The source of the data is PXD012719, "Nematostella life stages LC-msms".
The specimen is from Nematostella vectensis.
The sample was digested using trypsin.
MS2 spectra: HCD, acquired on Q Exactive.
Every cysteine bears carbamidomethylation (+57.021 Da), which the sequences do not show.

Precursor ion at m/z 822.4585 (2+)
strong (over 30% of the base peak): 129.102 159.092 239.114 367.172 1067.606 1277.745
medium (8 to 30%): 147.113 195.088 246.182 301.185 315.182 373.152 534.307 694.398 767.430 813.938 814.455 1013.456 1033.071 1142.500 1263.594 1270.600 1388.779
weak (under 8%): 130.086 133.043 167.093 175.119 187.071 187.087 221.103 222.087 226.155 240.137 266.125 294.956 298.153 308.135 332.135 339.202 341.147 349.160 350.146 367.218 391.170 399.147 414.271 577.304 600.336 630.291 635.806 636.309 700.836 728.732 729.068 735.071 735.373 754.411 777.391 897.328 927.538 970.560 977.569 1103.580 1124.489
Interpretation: THQPLPGVTIGEIGPK
Posterior probability: 99%
Modified residues: none
Precursor mass error: -1.1 ppm
Explained intensity: 58%
Source protein: Acyl-coenzyme A oxidase (NEMVEDRAFT_v1g170851, A7SI32)
Protein positions: 212-227
Species: Nematostella vectensis
Measured neutral mass: 1642.902 Da
Annotation: 129.10 y1-18, 130.09 y1-17, 147.11 y1, 221.10 b2-18, 226.16 y2-18, 239.11 b2, 266.13 HQ internal, 301.19 y3, 339.20 QPL internal, 349.16 b3-18, 350.15 b3-17, 367.17 b3, 414.27 y4, 534.31 y11^2, 577.30 b5, 600.34 y6, 694.40 y14-18^2, 813.94 prec-17^2, 970.56 y10, 1067.61 y11, 1277.75 y13, 1388.78 y14-17
Probable second peptide in the scan: DAWKEYDSCELVK [z=2] - 187.07 b2, 246.18 y2, 373.15 b3, 630.29 b5, 735.37 y6, 1013.46 y8, 1142.50 y9, 1270.60 y10